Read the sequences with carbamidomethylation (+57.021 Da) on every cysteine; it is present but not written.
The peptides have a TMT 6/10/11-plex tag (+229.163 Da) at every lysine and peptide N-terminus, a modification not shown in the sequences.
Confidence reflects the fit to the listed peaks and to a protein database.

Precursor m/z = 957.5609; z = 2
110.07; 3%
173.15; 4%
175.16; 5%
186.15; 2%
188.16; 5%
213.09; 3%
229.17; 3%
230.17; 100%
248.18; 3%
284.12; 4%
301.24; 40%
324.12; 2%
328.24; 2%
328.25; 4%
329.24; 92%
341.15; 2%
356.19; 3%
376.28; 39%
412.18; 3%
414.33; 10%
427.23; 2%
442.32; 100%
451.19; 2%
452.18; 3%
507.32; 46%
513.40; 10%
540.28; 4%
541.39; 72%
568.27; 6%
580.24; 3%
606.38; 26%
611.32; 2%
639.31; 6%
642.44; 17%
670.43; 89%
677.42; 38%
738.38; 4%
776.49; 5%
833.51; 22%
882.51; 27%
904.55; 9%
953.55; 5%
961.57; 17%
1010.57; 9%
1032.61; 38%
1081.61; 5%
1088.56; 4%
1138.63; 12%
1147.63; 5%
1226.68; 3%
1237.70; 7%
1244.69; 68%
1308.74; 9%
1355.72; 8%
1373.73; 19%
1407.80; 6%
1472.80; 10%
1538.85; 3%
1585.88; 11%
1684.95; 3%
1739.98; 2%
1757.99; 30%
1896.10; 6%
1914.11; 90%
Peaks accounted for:
| m/z | ion |
|---|---|
| 376.28 | y1 +K |
| 507.32 | y2 +M |
| 606.38 | y3 +V |
| 677.42 | y4 +A |
| 776.49 | y5 +V |
| 833.51 | y6 +G |
| 904.55 | y7 +A |
| 961.57 | y8 +G |
| 1032.61 | y9 +A |
| 1147.63 | y10 +D |
| 1244.69 | y11 +P |
| 1373.73 | y12 +E |
| 1472.80 | y13 +V |
| 1585.88 | y14 +L |
| 329.24 | b1 +V |
| 442.32 | b2 +L |
| 541.39 | b3 +V |
| 670.43 | b4 +E |
| 882.51 | b6 +PD |
| 953.55 | b7 +A |
| 1010.57 | b8 +G |
| 1081.61 | b9 +A |
| 1138.63 | b10 +G |
| 1237.70 | b11 +V |
| 1308.74 | b12 +A |
| 1407.80 | b13 +V |
| 1538.85 | b14 +M |
| 1226.68 | y11-H2O |
| 1355.72 | y12-H2O |
| 301.24 | a1 |
| 414.33 | a2 |
| 513.40 | a3 |
| 642.44 | a4 |
| 1914.11 | precursor |
| 213.09 | PD internal |
| 284.12 | PDA internal |
| 341.15 | PDAG internal |
| 412.18 | PDAGA internal |
| 230.17 | cleaved tag |
Best candidate: VLVEPDAGAGVAVMK
Match probability: 99%
Lower-ranked matches: -
Molecular formula: C80[13C]8H150N18[15N]2O24S; Calculated monoisotopic mass: 1913.1062 Da; Explained intensity: 91%; Bonds covered: 14 of 14; Protein's organism: Homo sapiens; Observed mass: 1913.107 Da; Residues the ladder does not order: none

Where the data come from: Organism(s): Homo sapiens. Conditions of this sample: material: esophageal biopsy; multiplexed: Barrett's esophagus, paired adjacent normal and non-Barrett's control biopsies. Cleavage enzyme: trypsin. Instrument for these spectra: Q Exactive HF-X. Processing: isotope clusters collapsed and converted to charge 1; other peaks left as measured.